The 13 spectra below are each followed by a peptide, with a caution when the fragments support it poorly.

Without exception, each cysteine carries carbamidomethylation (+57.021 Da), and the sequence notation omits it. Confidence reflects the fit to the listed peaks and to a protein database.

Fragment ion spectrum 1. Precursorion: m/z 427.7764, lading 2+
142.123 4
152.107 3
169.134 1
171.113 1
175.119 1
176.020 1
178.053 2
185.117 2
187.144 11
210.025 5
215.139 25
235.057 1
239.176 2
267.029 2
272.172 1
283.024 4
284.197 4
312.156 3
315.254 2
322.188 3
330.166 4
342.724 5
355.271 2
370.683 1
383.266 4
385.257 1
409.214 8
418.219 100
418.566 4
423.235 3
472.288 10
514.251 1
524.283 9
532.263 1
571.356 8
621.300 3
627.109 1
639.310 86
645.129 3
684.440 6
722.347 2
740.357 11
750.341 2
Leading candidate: K[+42.0106]IVLPSR - possible, 45%; or [+42.0106]-KIVLPSR - possible, 40%
Organism: Staphylococcus aureus
Annotated peaks for the first candidate:
mz,ion
472.288,y4
571.356,y5
684.440,y6
342.724,y6^2
383.266,b3
284.197,b2
355.271,a3
175.119,y1

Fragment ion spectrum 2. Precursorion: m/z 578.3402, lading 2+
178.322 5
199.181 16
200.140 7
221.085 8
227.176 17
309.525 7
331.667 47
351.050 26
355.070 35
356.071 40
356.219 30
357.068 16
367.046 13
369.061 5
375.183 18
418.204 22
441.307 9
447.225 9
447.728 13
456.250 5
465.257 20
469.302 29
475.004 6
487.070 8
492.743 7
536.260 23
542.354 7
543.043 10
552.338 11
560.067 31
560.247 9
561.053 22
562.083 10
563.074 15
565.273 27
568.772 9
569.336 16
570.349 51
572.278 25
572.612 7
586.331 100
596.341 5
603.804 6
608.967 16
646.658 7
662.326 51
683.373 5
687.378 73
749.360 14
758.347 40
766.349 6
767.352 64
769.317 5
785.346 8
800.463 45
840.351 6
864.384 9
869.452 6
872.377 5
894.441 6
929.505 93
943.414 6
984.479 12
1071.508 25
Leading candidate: LIEITPSNLR - probable, 90%
Chemical formula: C51H90N14O16 | Calculated mass: 1154.6659 Da | Precursor mass error: -0.1 ppm | Bonds covered: 4 of 9 | Order not shown by the fragments: P6-R10
Annotated peaks:
mz,ion
586.331,y5
929.505,y8
687.378,y6
570.349,b5
800.463,y7
356.219,b3
469.302,b4
465.257,y8^2
227.176,b2
569.336,parent-18^2
199.181,a2
552.338,b5-18
441.307,a4
542.354,a5
456.250,y8-18^2

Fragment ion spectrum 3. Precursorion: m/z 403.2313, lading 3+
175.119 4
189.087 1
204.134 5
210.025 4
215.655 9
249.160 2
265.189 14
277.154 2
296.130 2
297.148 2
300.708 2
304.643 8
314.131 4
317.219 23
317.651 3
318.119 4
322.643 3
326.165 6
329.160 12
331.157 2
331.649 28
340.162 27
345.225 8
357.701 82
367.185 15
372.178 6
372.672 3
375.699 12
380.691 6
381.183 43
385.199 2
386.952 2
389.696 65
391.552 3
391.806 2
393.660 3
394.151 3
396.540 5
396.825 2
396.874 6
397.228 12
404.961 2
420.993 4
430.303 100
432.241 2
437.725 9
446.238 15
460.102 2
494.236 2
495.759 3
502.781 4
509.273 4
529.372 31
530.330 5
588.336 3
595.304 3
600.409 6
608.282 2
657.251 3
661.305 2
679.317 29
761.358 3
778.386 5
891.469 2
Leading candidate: LHNENAVLIGK - confident, 99%
Chemical formula: C53H90N16O16 | Calculated mass: 1206.6721 Da | Precursor mass error: -0.0 ppm | Bonds covered: 6 of 10 | Order not shown by the fragments: L1-E4, G10-K11
Annotated peaks:
mz,ion
430.303,y4
389.696,b7^2
381.183,b7-17^2
529.372,y5
679.317,b6
331.649,b6-17^2
340.162,b6^2
317.219,y3
446.238,b8^2
265.189,y5^2
397.228,parent-18^3
437.725,b8-17^2
215.655,y4^2
304.643,b5^2
600.409,y6
380.691,b7-18^2
204.134,y2
778.386,b7
502.781,b9^2
761.358,b7-17
494.236,b4
331.157,b6-18^2
608.282,b5
300.708,y6^2
296.130,b5-17^2
891.469,b8
661.305,b6-18

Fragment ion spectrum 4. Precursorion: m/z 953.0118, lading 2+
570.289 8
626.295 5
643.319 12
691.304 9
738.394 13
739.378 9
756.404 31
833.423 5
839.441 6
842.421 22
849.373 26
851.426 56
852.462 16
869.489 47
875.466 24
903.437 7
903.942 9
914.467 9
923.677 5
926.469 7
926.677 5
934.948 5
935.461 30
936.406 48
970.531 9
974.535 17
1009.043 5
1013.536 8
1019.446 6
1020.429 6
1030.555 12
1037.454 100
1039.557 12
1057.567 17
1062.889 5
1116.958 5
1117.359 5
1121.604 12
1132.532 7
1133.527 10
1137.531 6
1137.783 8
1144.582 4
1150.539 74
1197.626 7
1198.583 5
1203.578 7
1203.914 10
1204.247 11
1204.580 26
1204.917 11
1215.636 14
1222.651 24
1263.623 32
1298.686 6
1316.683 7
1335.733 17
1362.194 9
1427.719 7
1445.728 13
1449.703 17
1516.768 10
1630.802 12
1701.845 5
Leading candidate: NLENVITFVPVLSMSNK - probable, 90%
Chemical formula: C85H141N21O26S | Calculated mass: 1904.0077 Da | Precursor mass error: +0.7 ppm | Bonds covered: 6 of 16 | Order not shown by the fragments: N1-L2, E3-V5, P10-K17
Annotated peaks:
mz,ion
1222.651,y11
875.466,y8
974.535,y9
1335.733,y12
1121.604,y10
1030.555,b9
914.467,b8-17
570.289,b5
1013.536,b9-17
839.441,y15^2

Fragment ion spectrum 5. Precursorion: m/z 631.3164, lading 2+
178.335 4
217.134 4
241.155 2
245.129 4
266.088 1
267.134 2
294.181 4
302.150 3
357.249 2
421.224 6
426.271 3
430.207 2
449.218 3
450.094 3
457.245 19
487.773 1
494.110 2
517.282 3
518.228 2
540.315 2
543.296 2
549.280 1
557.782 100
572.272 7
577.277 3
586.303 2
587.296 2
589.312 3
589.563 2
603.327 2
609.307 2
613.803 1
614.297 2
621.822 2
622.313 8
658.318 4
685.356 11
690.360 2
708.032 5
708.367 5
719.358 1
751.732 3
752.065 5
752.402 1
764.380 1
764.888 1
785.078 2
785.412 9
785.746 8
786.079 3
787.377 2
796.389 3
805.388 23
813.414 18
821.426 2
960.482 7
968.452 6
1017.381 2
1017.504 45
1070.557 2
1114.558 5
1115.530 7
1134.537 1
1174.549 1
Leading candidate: FPGFQLDYFK - confident, 99%
Chemical formula: C64H84N12O15 | Calculated mass: 1260.6179 Da | Precursor mass error: +0.3 ppm | Bonds covered: 8 of 9 | Order not shown by the fragments: F9-K10
Annotated peaks:
mz,ion
557.782,y9^2
1017.504,y8
805.388,b7
457.245,y3
813.414,y6
685.356,y5
622.313,parent-18^2
960.482,y7
572.272,y4
968.452,b8
421.224,a4
1114.558,y9
294.181,y2
658.318,int PGFQLD
217.134,a2
245.129,b2
449.218,b4
577.277,b5
302.150,b3
796.389,y6-17
690.360,b6
787.377,b7-18
430.207,int PGFQ
543.296,int PGFQL
549.280,a5

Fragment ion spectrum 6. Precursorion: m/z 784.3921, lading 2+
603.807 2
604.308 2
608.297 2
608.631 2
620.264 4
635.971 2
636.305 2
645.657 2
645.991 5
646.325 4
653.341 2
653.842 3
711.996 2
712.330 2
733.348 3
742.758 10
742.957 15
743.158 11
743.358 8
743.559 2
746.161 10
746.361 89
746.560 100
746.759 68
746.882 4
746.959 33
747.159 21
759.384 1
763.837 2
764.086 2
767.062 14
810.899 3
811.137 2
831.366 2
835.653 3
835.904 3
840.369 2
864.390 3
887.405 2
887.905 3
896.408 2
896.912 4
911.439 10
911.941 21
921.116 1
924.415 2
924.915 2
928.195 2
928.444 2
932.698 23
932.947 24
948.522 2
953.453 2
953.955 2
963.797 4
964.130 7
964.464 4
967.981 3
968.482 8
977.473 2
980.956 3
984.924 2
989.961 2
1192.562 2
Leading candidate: YLVSQLMLSNDER - probable, 90%
Chemical formula: C67H110N18O23S | Calculated mass: 1566.7712 Da | Precursor mass error: -1.0 ppm | Bonds covered: 6 of 12 | Organism: Staphylococcus aureus | Order not shown by the fragments: Y1-L2, S4-Q5, S9-R13
Annotated peaks:
mz,ion
620.264,y5
646.325,y11^2
864.390,y7
733.348,y6
948.522,b8
1192.562,y10
977.473,y8

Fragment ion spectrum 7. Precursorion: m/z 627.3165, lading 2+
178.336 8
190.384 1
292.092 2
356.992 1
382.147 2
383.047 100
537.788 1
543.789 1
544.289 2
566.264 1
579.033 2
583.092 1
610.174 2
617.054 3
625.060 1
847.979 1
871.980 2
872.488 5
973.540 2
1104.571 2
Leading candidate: VVDFLNAITMM - probable, 90%
Chemical formula: C56H92N12O16S2 | Calculated mass: 1252.6196 Da | Precursor mass error: -0.9 ppm | Bonds covered: 4 of 10 | Order not shown by the fragments: V1-N6, A7-I8
Annotated peaks:
mz,ion
872.488,b8
382.147,y3
1104.571,b10
973.540,b9
566.264,y5

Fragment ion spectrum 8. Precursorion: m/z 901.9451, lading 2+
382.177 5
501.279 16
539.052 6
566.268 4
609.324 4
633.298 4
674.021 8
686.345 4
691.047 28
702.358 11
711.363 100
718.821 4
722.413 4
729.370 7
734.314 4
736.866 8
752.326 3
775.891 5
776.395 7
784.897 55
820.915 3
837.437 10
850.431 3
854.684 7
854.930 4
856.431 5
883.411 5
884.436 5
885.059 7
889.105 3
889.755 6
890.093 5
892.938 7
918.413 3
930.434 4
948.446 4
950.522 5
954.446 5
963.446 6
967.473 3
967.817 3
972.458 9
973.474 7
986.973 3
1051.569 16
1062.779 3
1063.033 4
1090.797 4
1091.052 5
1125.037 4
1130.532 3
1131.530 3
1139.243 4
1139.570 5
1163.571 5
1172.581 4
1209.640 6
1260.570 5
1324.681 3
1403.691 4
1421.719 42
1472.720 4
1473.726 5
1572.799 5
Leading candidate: SFFPDGTTIDLYEGIK - confident, 99%
Chemical formula: C84H123N17O27 | Calculated mass: 1801.8774 Da | Precursor mass error: -1.0 ppm | Bonds covered: 8 of 15 | Organism: Staphylococcus aureus | Order not shown by the fragments: S1-F2, P4-D5, G6-T7, Y12-K16
Annotated peaks:
mz,ion
711.363,y13^2
784.897,y14^2
1421.719,y13
1051.569,y9
702.358,y13-18^2
837.437,y7
776.395,y14-18^2 iso1
892.938,parent-18^2
1209.640,y11
775.891,y14-18^2
382.177,b3
950.522,y8
722.413,y6
734.314,b7-18
948.446,b9-18
609.324,y5
752.326,b7

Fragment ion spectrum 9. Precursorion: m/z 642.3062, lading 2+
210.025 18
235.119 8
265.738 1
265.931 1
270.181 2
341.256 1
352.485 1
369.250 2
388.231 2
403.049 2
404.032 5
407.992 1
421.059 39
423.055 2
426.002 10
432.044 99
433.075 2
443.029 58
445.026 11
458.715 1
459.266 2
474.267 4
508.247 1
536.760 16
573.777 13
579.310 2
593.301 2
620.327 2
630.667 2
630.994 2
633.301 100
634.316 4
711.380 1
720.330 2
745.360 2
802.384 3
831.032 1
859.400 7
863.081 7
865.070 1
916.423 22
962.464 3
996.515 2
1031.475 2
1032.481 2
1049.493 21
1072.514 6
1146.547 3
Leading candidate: HPSEIMDEVAR - confident, 99%
Chemical formula: C53H86N16O19S | Calculated mass: 1282.5976 Da | Precursor mass error: +0.2 ppm | Bonds covered: 5 of 10 | Organism: Staphylococcus aureus | Order not shown by the fragments: E4-I5, M6-D7, E8-R11
Annotated peaks:
mz,ion
633.301,parent-18^2
1049.493,y9
573.777,y10^2
235.119,b2
474.267,y4
1146.547,y10
962.464,y8
1032.481,y9-18 iso1
1031.475,y9-18
720.330,y6

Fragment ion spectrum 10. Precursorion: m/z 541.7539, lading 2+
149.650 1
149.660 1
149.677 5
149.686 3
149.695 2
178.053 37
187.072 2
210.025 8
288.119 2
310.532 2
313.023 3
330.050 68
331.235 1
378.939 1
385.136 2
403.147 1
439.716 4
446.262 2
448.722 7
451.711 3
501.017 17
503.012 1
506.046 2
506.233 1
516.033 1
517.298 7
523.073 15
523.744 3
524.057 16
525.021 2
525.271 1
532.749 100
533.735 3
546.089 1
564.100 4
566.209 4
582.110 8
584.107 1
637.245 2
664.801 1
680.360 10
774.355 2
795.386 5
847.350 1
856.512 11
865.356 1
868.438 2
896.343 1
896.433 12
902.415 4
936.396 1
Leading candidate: ADTDYADIAK - confident, 99%
Chemical formula: C46H71N11O19 | Calculated mass: 1081.4928 Da | Precursor mass error: +0.4 ppm | Bonds covered: 9 of 9 | Order not shown by the fragments: none
Annotated peaks:
mz,ion
532.749,parent-18^2
896.433,y8
680.360,y6
517.298,y5
448.722,y8^2
795.386,y7
566.209,b5
439.716,y8-18^2
288.119,b3
446.262,y4
187.072,b2
385.136,b4-18
637.245,b6
403.147,b4
865.356,b8
936.396,b9
847.350,b8-18
506.233,y9^2
331.235,y3

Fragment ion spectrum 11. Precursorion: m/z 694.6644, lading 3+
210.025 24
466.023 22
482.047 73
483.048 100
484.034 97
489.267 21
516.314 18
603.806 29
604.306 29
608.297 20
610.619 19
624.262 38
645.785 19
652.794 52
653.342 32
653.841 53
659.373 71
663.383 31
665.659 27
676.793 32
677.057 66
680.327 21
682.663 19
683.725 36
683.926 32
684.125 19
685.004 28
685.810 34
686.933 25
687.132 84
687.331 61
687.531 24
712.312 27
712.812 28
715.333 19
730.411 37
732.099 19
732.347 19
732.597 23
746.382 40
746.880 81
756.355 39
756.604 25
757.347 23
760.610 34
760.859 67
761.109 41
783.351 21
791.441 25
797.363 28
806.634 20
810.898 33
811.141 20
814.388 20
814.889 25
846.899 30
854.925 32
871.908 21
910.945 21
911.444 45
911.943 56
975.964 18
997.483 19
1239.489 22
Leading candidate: YVNNPNGSYDDIAGIVNEK - possible, 60%
Annotated peaks:
mz,ion
659.373,y6
730.411,y7
1239.489,b11
489.267,y4

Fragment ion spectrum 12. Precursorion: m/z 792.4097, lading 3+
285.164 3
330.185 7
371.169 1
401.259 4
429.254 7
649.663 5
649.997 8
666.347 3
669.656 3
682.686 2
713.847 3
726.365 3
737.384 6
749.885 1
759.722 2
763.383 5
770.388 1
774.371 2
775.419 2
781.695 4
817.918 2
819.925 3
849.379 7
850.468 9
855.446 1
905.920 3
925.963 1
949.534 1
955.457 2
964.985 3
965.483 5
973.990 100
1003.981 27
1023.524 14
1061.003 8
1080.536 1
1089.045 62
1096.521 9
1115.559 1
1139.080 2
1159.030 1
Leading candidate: VVMVPNTPTEKDDVIAENYLK - probable, 90%
Chemical formula: C105H171N25O35S | Calculated mass: 2374.2090 Da | Precursor mass error: -0.7 ppm | Bonds covered: 8 of 20 | Order not shown by the fragments: P5-T7, P8-D13, E17-K21
Annotated peaks:
mz,ion
973.990,y17^2
1089.045,y19^2
1023.524,y18^2
850.468,y7
429.254,b4
330.185,b3
737.384,y6
763.383,b14^2
965.483,y17-17^2
401.259,a4
964.985,y17-18^2
726.365,y19^3
819.925,b15^2
666.347,y5
713.847,b13^2
817.918,y14^2
682.686,y18^3
855.446,b16^2
1080.536,y19-17^2
949.534,y8

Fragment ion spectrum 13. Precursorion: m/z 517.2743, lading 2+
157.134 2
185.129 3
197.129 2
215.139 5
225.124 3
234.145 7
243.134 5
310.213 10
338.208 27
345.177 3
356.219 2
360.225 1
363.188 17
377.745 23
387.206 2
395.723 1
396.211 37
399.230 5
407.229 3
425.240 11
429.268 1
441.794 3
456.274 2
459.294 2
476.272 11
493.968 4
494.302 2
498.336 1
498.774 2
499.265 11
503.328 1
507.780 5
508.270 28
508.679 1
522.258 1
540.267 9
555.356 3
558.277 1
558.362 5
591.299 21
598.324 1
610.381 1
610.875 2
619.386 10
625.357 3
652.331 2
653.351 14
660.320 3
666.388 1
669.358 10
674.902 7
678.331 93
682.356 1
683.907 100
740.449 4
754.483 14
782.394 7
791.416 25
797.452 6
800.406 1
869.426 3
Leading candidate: EIISDIESK - confident, 99%
Chemical formula: C44H76N10O18 | Calculated mass: 1032.5339 Da | Precursor mass error: +0.1 ppm | Bonds covered: 6 of 8 | Order not shown by the fragments: E1-I2, S8-K9
Annotated peaks:
mz,ion
678.331,y6
396.211,y7^2
508.270,parent-18^2
338.208,b3-18
791.416,y7
591.299,y5
363.188,y3
653.351,b6-18
425.240,b4-18
476.272,y4
540.267,b5-18
234.145,y2
782.394,b7-18
243.134,b2
215.139,a2
225.124,b2-18
869.426,b8-18
345.177,y3-18
660.320,y6-18
387.206,y7-18^2
356.219,b3
800.406,b7
558.277,b5

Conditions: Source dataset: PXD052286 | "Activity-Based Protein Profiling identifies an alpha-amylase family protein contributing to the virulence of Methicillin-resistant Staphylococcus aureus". Material from Staphylococcus aureus was analysed. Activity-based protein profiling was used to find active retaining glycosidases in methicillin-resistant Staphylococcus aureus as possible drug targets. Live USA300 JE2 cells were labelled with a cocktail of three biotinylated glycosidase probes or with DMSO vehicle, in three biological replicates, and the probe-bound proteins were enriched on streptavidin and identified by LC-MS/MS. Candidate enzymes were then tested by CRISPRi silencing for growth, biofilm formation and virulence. Sample conditions: strain: USA300 JE2; material: cells; medium: tryptic soy agar with 100 mM MgCl2; time: 24 h growth; extract: streptavidin enrichment of probe-labelled proteins. The protease used was trypsin. For these measurements the instrument was LTQ Orbitrap and fragmentation was done by CID.